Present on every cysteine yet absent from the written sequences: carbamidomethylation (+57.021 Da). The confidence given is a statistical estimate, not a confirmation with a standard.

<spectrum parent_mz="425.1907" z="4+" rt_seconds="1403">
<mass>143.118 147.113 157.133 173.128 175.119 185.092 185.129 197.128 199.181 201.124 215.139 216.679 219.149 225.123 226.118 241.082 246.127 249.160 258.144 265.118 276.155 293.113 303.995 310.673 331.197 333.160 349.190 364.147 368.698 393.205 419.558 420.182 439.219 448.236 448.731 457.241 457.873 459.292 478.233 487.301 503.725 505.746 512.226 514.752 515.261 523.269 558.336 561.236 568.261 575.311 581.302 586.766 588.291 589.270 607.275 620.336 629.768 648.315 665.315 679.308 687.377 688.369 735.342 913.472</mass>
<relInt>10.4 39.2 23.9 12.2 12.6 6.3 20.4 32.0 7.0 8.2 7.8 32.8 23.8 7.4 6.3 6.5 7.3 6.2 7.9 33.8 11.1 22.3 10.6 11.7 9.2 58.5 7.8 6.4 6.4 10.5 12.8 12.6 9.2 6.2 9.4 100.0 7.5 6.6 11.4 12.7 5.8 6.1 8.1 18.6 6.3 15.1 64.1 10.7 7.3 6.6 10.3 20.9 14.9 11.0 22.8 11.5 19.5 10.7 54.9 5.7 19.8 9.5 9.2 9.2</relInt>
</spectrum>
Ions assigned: 147.113 y1; 276.155 y2; 503.725 y9²⁺; 561.236 y10²⁺; 629.768 y11²⁺; 420.182 y11³⁺; 457.873 y12³⁺; 512.226 y13³⁺; 258.144 y2-H2O
Assignment: YYLHDDREGEGSEK
How sure: strong, 90%
Lower-ranked matches: none close
Modifications: none
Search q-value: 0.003
From protein: Thyroid hormone receptor associated protein 3 (THRAP3, A0A3Q1NI32)
Residues: 883-896
Protein's organism: Bos taurus
Order taken from the database: D6-S12

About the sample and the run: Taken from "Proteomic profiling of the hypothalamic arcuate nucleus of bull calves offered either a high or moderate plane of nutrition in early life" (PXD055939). Sample: Bos taurus. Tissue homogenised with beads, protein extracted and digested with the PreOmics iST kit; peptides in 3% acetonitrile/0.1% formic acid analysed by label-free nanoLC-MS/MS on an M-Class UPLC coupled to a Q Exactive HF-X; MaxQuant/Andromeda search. Peptides were generated by digestion with trypsin. Which fragmentation method? HCD.